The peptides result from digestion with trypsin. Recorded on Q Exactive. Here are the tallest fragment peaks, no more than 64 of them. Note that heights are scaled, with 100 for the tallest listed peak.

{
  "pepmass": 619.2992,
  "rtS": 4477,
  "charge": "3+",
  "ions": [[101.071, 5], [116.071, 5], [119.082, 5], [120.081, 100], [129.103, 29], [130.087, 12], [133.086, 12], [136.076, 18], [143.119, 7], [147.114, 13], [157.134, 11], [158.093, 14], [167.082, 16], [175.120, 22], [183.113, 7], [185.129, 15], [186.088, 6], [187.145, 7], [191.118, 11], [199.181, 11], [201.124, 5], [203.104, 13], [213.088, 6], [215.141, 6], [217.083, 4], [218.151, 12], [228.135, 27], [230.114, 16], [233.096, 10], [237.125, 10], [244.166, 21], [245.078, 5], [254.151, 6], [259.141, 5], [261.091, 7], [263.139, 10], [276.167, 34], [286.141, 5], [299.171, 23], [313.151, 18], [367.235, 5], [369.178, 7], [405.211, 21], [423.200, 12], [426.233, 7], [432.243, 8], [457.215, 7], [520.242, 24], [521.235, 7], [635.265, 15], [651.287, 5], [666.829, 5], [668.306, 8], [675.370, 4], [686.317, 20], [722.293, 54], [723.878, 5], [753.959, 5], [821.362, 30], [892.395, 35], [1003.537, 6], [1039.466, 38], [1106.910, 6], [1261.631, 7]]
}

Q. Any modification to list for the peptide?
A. No, there is none to report.

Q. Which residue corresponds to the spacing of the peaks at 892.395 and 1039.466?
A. The step is 147.071; phenylalanine (F) has residue mass 147.068 and matches it.

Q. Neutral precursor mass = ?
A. A neutral mass of 1854.876 Da follows from (m/z − 1.00728) × 3.

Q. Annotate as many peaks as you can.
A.
- 175.120: y1
- 276.167: y2
- 405.211: y3
- 520.242: y4
- 635.265: y5
- 722.293: y6
- 821.362: y7
- 892.395: y8
- 1039.466: y9
- 261.091: b2
- 158.093: y1-NH3
- 259.141: y2-NH3
- 457.215: b4-H2O
- 686.317: b6-H2O
- 233.096: a2
- 187.145: int. IT-CO
- 215.141: int. IT
- 217.083: int. DE-CO
- 230.114: int. TQ
- 245.078: int. DE
- 101.071: imm(Q)
- 120.081: imm(F)

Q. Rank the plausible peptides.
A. EMITQTIFAVSDDETR (firm)

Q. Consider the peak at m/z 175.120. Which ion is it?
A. The identity of the m/z 175.120 peak is y1: the last residue (R), charge 1+.

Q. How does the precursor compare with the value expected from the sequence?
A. Theoretical m/z 619.2963; mass error +4.8 ppm.

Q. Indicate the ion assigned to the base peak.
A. m/z 120.081 is labelled imm(F), which refers to the immonium ion of phenylalanine.

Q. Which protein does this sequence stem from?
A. Beta sliding clamp (HMPREF9195_00790, A0AA87TFA2, Treponema medium), residues 137 to 152.